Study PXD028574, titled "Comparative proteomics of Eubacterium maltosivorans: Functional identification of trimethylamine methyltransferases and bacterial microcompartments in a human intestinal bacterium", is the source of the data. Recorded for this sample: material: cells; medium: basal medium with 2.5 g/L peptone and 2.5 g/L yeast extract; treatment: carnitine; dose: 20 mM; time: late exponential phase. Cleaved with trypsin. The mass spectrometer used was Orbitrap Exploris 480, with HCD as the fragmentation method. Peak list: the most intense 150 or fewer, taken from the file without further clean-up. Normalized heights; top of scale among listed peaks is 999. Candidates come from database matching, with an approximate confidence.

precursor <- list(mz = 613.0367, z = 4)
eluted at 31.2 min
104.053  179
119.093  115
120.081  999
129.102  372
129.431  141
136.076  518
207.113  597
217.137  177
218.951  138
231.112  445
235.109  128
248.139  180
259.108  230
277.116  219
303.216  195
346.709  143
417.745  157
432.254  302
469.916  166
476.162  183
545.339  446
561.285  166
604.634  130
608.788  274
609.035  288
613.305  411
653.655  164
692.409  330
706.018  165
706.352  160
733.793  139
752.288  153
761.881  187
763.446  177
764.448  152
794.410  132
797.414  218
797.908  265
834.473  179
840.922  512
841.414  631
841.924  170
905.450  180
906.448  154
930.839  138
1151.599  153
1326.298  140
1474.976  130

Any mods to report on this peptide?
No.

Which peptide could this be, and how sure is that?
QFGGCFESADQKEGMAAFLEKR
Estimated confidence: 0.99

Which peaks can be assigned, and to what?
104.05 (immonium M); 120.08 (immonium F); 248.14 (a2); 259.11 (b2-NH3); 277.12 (FE internal); 303.22 (y2); 346.71 (y5^2); 417.75 (y7^2); 432.25 (y3); 469.92 (y12^3); 476.16 (b5-NH3); 545.34 (y4); 608.79 (p-NH3^4); 609.04 (p-NH3^4 iso1); 692.41 (y5); 733.79 (b14-H2O^2); 761.88 (y13^2); 763.45 (y6); 764.45 (y6 iso1); 797.41 (y14^2); 834.47 (y7); 840.92 (y15^2); 905.45 (y16^2); 1151.60 (y10)

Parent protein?
short-chain-enoyl-CoA hydratase (CPZ25_015200, A0A4P9CAJ7), residues 229 to 250.

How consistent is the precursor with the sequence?
The calculated m/z equals 613.0373; accordingly, the error equals -1.0 ppm.

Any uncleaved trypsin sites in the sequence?
2 missed: after K12 and K21.

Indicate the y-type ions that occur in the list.
y2, y3, y4, y5, y6, y7, y10, y12, y13, y14, y15 and y16.